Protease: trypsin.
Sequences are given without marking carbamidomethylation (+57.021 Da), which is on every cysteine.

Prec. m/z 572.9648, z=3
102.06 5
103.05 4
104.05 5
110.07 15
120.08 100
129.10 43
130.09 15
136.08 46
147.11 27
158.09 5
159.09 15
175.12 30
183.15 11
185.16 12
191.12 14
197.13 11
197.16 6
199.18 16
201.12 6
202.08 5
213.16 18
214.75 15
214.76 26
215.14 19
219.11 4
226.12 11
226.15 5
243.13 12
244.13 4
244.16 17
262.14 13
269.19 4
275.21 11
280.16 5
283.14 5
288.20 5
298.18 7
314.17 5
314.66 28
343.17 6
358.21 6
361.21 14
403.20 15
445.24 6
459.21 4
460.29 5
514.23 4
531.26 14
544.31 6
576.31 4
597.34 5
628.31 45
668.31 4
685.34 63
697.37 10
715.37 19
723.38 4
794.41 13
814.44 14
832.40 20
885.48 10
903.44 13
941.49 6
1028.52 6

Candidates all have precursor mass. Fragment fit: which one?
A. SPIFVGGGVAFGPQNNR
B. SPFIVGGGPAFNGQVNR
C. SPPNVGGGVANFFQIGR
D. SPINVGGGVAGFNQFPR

Answer: A
Matches among the b and y ions: 15 for A, 4 for B, 1 for C and 2 for D.

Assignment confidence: confident, 99%
Assigned peaks:
120.08 imm. F
158.09 y1-NH3
175.12 y1
191.12 internal-AF-CO
219.11 internal-AF
226.12 internal-PQ
280.16 b3-H2O
298.18 b3
314.66 y5++
343.17 y6++
358.21 internal-PIF
403.20 y3
445.24 b4
514.23 y4-NH3
531.26 y4
544.31 b5
628.31 y5
668.31 y6-NH3
685.34 y6
697.37 b8-H2O
715.37 b8
814.44 b9
832.40 y7
885.48 b10
903.44 y8